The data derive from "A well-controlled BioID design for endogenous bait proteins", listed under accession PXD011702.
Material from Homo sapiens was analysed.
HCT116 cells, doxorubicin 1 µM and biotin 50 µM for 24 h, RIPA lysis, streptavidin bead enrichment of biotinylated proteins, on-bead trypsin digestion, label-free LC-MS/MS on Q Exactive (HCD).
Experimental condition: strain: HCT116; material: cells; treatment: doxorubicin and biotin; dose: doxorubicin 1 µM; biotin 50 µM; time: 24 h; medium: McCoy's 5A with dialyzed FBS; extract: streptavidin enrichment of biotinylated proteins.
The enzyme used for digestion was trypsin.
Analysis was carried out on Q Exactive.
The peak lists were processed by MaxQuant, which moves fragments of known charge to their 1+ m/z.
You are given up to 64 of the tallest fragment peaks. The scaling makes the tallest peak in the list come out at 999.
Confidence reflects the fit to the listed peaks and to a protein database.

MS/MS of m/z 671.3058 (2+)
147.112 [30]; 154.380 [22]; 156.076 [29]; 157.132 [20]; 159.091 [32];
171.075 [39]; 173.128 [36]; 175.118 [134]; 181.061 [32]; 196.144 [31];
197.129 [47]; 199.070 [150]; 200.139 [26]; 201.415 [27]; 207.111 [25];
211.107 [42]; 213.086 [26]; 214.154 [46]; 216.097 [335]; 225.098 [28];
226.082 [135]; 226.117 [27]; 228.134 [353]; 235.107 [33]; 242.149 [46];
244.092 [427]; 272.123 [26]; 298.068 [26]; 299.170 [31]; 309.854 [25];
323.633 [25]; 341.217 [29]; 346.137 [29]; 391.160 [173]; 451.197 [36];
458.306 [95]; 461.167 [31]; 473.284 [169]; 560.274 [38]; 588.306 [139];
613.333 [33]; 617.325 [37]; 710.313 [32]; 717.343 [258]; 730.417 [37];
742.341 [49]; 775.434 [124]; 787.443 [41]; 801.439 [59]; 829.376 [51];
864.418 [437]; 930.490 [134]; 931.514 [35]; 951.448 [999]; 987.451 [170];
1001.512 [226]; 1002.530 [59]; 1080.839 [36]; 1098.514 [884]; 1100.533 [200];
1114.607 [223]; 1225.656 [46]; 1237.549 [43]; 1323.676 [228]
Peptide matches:
1) NEFSFEDNAIR, almost certain, 99%
Modified residues: none | Calculated mass: 1340.5997 Da | Precursor error: -2.0 ppm | Share of listed intensity explained: 56% | Bond coverage: 7 of 10 | Measured neutral mass: 1340.597 Da | Termini: one end was not made by the enzyme | Stretches of unproven order: N1-E2, N8-I10
Fragment ions:
175.12  y1
207.11  int(FS-CO)
216.10  a2
226.08  b2-H2O
235.11  int(FS)
244.09  b2
299.17  int(NAI)
391.16  b3
461.17  b4-NH3
473.28  y4
588.31  y5
717.34  y6
864.42  y7
951.45  y8
1098.51  y9